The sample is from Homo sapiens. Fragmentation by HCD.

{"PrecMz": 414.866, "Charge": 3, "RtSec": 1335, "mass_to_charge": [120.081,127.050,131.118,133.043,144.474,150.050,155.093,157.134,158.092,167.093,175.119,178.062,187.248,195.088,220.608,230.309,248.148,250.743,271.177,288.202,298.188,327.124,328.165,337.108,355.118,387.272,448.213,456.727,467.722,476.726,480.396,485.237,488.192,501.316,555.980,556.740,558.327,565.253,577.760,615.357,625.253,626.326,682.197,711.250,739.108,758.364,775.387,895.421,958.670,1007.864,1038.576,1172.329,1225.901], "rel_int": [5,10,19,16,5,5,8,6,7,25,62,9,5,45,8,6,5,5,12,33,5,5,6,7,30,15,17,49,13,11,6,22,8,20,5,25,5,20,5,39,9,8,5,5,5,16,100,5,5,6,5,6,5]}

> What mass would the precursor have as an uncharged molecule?
Computed: 1241.576 Da. Method: (m/z − 1.00728) × 3.

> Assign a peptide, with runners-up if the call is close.
LC(cam)GHC(cam)NNVIR, probability 0.99

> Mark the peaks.
133.043,imm(C(cam))
158.092,y1-17
167.093,int. GH-28
175.119,y1
195.088,int. GH
271.177,y2-17
288.202,y2
355.118,int. C(cam)GH
387.272,y3
448.213,y7-17^2
456.727,y7^2
476.726,y8-17^2
485.237,y8^2
488.192,int. C(cam)NNV
501.316,y4
556.740,y9-17^2
565.253,y9^2
615.357,y5
758.364,y6-17
775.387,y6
895.421,y7-17

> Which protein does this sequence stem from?
LIM domain-binding protein 3 (LDB3, O75112), residues 550 to 559.

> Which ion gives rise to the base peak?
Ion y6 is the peak at m/z 775.387: the last 6 residues (CNNVIR), charge 1+.